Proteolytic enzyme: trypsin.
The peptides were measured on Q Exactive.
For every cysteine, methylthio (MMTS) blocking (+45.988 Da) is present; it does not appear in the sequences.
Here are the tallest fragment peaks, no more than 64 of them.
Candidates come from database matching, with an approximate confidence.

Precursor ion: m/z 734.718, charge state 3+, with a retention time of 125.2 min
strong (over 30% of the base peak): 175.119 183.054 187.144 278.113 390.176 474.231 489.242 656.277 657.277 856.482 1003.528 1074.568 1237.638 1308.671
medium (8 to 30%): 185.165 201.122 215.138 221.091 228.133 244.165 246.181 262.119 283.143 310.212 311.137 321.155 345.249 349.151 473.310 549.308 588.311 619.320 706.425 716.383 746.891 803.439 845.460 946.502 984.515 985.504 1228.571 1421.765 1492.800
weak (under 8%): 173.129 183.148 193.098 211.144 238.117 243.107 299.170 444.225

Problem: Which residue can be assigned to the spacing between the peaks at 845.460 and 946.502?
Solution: Gap: 101.042 | Match: threonine (T) | Residue mass: 101.048

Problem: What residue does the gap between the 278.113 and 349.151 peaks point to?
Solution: The gap is 71.038, which matches alanine (A), residue mass 71.037.

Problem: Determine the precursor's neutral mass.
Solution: Applying (m/z − 1.00728) × 3 yields 2201.132 Da.

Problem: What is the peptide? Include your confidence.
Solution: {"YGGAFTIALAYAGTGNNSAVKR": "99%"}

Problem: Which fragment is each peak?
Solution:
175.119	y1
193.098	a2
221.091	b2
278.113	b3
321.155	a4
349.151	b4
473.310	y4
619.320	y12^2
746.891	y15^2
803.439	y16^2
845.460	y8
946.502	y9
985.504	y10-H2O
1003.528	y10
1074.568	y11
1237.638	y12
1308.671	y13
1421.765	y14
1492.800	y15